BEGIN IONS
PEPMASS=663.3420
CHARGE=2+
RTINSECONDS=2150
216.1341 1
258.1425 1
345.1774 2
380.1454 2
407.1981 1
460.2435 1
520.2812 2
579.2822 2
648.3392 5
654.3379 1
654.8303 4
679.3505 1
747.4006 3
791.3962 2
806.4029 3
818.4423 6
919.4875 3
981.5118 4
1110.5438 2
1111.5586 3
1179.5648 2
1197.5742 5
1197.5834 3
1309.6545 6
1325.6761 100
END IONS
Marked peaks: [(407.20, "y3+ +MEK"), (520.28, "y4+ +L"), (648.34, "y5+ +Q"), (747.40, "y6+ +V"), (818.44, "y7+ +A"), (981.51, "y8+ +Y"), (1110.54, "y9+ +E"), (1197.58, "y10+ +S"), (216.13, "b2+ +KS"), (345.18, "b3+ +E"), (579.28, "b5+ +YA"), (806.40, "b7+ +VQ"), (919.49, "b8+ +L"), (460.24, "b8++"), (1179.56, "b10+ +ME"), (258.14, "y2-H2O+"), (654.34, "prec-H2O++"), (654.83, "prec-NH3++"), (1325.68, "prec+"), (380.15, "internal SEY")]
Sequences that fit:
* KSEYAVQLMEK	0.99
Mods: none
Theoretical neutral mass: 1324.6697 Da
Precursor error: -0.2 ppm
Matched intensity: 90%
Bond coverage: 9 of 10
From protein: Small ribosomal subunit protein uS4 (rpsD, A5FN16)
Observed mass: 1324.669 Da
Residues the ladder does not order: M9-E10

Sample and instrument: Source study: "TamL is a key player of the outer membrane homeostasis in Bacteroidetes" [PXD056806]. Sample species: Flavobacterium johnsoniae. Sample details: medium: CYE medium. Digestion: trypsin. The instrument in this experiment was timsTOF Pro.